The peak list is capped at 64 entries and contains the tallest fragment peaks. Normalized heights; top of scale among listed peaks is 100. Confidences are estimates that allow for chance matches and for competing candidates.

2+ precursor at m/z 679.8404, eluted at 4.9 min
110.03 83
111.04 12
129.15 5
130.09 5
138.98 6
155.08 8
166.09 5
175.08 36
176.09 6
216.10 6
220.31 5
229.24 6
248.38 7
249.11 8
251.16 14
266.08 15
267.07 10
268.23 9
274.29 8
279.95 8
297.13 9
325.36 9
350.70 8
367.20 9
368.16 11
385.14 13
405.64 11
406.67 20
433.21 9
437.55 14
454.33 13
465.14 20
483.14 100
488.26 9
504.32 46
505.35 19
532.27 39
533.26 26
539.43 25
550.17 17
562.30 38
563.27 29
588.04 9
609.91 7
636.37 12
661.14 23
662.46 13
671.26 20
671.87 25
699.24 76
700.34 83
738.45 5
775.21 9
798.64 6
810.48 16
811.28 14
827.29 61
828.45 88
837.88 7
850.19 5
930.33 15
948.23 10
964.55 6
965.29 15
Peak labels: imm. H = 110.03, y(1) = 175.08, y(2) = 274.29, a(4) = 367.20, y(3)-NH3 = 385.14, y(7)++ = 483.14, b(5) = 532.27, y(8)++ = 539.43, y(4) = 562.30, y(5) = 699.24, y(6) = 827.29, y(7) = 964.55
Leading candidate: (pyro)-QGLIHQHC(cam)QVR
P(correct): 98%
Mods: cyclisation to pyroglutamate on the N-terminus and carbamidomethylation on C8
Formula: C57H91N21O16S
Calculated mass: 1357.6673 Da
Intensity explained: 39%
Bonds covered: 7 of 10
Precursor neutral mass: 1357.666 Da

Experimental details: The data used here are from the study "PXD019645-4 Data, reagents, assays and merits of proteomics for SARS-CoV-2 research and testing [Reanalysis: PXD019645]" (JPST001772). Protease used: trypsin. Instrument: Orbitrap Fusion Lumos. The fragment scans are low resolution (about ±0.5 m/z).